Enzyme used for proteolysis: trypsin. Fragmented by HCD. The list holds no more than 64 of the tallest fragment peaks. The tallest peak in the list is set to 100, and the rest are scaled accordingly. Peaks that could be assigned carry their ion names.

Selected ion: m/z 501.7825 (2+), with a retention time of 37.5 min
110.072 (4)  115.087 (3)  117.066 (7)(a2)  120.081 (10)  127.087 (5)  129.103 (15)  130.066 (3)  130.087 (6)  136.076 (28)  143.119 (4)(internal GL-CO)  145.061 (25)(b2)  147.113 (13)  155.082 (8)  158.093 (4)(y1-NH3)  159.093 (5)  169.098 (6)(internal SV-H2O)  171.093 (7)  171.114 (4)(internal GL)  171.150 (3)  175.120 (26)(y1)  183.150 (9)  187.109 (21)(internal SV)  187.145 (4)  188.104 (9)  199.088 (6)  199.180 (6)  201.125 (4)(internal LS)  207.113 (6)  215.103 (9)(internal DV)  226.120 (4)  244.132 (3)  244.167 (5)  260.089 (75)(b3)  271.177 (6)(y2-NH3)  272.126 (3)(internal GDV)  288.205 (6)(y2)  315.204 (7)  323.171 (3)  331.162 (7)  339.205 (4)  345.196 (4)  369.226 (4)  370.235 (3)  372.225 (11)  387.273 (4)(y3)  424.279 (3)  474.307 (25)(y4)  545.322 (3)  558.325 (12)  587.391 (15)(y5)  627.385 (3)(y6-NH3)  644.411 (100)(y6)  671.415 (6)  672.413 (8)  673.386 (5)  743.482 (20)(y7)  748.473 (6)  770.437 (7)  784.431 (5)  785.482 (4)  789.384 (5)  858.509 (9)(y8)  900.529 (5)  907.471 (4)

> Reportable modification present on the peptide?
No, nothing to report.

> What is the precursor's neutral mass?
Multiplying (m/z − 1.00728) by 2 gives a neutral mass of 1001.550 Da.

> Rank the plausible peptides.
SGDVGLSVLR
How sure: 99%